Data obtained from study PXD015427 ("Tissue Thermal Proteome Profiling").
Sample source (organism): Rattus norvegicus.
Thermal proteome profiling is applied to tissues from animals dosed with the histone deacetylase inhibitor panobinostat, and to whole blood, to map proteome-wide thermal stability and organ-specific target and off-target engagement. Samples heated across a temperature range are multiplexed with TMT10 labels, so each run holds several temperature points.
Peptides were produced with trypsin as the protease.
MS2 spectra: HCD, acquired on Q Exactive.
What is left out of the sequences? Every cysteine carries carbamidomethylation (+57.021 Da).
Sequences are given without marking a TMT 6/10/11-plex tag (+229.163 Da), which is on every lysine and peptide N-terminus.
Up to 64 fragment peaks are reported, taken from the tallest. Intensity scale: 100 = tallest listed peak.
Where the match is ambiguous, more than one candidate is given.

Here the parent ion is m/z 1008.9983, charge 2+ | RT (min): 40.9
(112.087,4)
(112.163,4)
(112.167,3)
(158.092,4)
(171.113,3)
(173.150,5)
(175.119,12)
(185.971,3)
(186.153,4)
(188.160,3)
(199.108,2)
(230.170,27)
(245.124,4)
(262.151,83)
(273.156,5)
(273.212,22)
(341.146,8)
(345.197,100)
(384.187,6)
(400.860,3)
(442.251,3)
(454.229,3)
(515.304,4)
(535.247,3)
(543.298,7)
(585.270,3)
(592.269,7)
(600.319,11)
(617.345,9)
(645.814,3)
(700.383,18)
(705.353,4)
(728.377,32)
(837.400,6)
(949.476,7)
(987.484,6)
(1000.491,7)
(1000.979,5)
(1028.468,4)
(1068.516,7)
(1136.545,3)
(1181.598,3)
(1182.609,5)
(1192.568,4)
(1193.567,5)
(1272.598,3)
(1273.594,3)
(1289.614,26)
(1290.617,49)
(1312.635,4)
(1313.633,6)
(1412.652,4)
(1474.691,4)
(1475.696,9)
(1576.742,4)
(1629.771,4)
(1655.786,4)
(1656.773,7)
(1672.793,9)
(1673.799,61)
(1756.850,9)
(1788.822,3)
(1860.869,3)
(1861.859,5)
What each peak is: 175.119 y(1) +R; 262.151 y(2) +S; 535.247 y(5) +GTD; 592.269 y(6) +G; 705.353 y(7) +L; 949.476 y(9) +LM; 1192.568 y(12) +GGE; 1289.614 y(13) +P; 1474.691 y(15) +GQ; 1672.793 y(17) +PT; 345.197 b(1) +D; 442.251 b(2) +P; 543.298 b(3) +T; 600.319 b(4) +G; 728.377 b(5) +Q; 1068.516 b(9); 1181.598 b(10) +L; 1312.635 b(11) +M; 158.092 y(1)-NH3; 245.124 y(2)-NH3; 1272.598 y(13)-NH3; 515.304 a(3); 700.383 a(5); 1000.491 p-NH3^2+; 171.113 int LG; 199.108 int PT; 341.146 int PGGE; 384.187 int PTGQ; 454.229 int PGGEL; 585.270 int PGGELM; 112.087 immonium R-NH3; 230.170 intact tag; 1182.609 b(10) isotope; 1193.567 y(12) isotope; 1273.594 y(13)-NH3 isotope
Best candidate: DPTGQPGGELMLGGTDSR (prob. 0.99)
Formula: C80[13C]4H138N23[15N]O31S
Error: +1.8 ppm
Explained intensity: 63%
Backbone bonds with an ion: 13 of 17
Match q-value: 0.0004
Organism: Rattus norvegicus